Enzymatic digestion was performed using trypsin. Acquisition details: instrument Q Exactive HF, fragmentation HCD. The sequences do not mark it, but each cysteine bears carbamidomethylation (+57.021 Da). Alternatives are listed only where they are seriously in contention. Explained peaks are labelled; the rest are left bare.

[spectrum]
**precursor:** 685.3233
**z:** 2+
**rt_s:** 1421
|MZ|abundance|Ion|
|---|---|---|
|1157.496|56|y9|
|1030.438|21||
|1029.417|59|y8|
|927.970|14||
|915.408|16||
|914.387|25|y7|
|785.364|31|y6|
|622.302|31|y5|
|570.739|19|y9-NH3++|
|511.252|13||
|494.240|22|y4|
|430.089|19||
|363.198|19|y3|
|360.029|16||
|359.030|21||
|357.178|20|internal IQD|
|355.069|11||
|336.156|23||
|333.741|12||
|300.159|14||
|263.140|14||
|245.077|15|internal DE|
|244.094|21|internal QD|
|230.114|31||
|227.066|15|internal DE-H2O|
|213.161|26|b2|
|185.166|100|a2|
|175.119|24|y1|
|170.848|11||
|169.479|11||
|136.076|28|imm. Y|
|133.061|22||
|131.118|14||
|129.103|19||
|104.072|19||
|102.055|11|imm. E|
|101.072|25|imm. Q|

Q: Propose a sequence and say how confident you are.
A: VIQDEYQMSTR
Chance of being right: 0.99
Other candidates: none close

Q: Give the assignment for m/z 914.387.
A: m/z 914.387 is assigned as y7, that is, the last 7 residues (EYQMSTR), charge 1+.

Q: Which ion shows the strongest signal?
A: At m/z 185.166 the ion is a2, which denotes the first 2 residues (VI), charge 1+, minus CO.